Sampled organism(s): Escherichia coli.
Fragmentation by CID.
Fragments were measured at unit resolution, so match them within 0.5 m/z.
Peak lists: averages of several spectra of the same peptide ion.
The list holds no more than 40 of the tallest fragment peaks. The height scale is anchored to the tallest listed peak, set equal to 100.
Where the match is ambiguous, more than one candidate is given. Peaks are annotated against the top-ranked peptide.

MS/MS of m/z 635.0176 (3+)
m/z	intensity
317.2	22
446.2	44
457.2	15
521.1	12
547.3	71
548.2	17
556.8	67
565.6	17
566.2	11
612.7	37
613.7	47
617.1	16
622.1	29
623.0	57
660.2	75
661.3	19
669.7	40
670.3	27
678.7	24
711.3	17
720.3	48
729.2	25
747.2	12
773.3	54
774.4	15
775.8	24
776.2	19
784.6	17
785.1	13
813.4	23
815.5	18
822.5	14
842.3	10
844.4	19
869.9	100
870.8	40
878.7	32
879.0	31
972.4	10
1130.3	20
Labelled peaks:
  317.2 y3
  446.2 y4
  547.3 y5
  660.2 y6
  773.3 y7
  844.4 y8
  972.4 y9
  815.5 y16^2
  747.2 b8
  1130.3 b12
  565.6 b12^2
  622.1 b13^2
  822.5 b17^2
  878.7 b18^2
  842.3 b9-H2O
  457.2 b10-H2O^2
  521.1 b11-H2O^2
  556.8 b12-H2O^2
  720.3 b15-H2O^2
  785.1 b16-H2O^2
  813.4 b17-H2O^2
  869.9 b18-H2O^2
  669.7 b14-H2O^2 or y13-H2O^2
  678.7 b14^2 or y13^2
  729.2 b8-H2O or b15^2
  548.2 y5+i
  661.3 y6+i
  774.4 y7+i
Rank 1: DGTTTATVLAQAIITEGLK
ID confidence: 0.99
PTMs: none
Calculated monoisotopic mass: 1902.0310 Da
Source protein: Chaperonin GroEL (groEL, P0A6F5)
Taxon: Escherichia coli
Order not fixed by the main ion series: D1-T3, T4-V8, L9-A10